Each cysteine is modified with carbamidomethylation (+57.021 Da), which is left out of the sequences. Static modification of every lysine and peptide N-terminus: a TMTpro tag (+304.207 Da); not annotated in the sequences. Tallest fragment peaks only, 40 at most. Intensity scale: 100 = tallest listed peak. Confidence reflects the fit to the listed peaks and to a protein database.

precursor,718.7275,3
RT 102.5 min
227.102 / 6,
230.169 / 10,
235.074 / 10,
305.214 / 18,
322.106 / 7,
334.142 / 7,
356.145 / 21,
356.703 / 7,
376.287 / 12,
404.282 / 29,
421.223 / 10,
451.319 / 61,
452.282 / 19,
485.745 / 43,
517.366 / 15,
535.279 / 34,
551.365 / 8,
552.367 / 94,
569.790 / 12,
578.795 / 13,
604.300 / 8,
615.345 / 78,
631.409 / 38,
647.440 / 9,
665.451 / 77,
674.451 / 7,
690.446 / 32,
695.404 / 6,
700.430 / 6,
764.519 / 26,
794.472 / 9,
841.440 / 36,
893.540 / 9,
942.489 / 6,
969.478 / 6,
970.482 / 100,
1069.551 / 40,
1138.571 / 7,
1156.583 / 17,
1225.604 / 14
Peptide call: FYPEEVSSM(+15.99)VLTK
Confidence: 99%
Mods: oxidation on M9
Formula: C86[13C]14H158N16[15N]4O29S
Precursor error: +1.5 ppm
Intensity explained: 68%
Source protein: Heat shock cognate 71 kDa protein (HSPA8, P11142)
Assignments:
227.102 / 6 = int(PE),
230.169 / 10 = n/a,
235.074 / 10 = int(SM(+15.99)),
305.214 / 18 = cleaved tag,
322.106 / 7 = int(SSM(+15.99)),
334.142 / 7 = int(SM(+15.99)V),
356.145 / 21 = int(PEE),
356.703 / 7 = n/a,
376.287 / 12 = n/a,
404.282 / 29 = n/a,
421.223 / 10 = n/a,
451.319 / 61 = y1,
452.282 / 19 = b1,
485.745 / 43 = n/a,
517.366 / 15 = n/a,
535.279 / 34 = n/a,
551.365 / 8 = n/a,
552.367 / 94 = y2,
569.790 / 12 = n/a,
578.795 / 13 = n/a,
604.300 / 8 = n/a,
615.345 / 78 = b2,
631.409 / 38 = n/a,
647.440 / 9 = y3-18,
665.451 / 77 = y3,
674.451 / 7 = n/a,
690.446 / 32 = n/a,
695.404 / 6 = n/a,
700.430 / 6 = n/a,
764.519 / 26 = y4,
794.472 / 9 = n/a,
841.440 / 36 = b4,
893.540 / 9 = y5-18,
942.489 / 6 = a5,
969.478 / 6 = n/a,
970.482 / 100 = b5,
1069.551 / 40 = b6,
1138.571 / 7 = b7-18,
1156.583 / 17 = b7,
1225.604 / 14 = b8-18

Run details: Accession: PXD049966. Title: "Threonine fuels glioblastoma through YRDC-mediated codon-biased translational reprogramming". Organism of origin: Homo sapiens. Experimental condition: strain: GSC456; material: glioblastoma stem cells; health: glioblastoma; fraction: 04. The peptides come from proteins digested with trypsin. For these measurements the instrument was Orbitrap Fusion Lumos and fragmentation was done by HCD.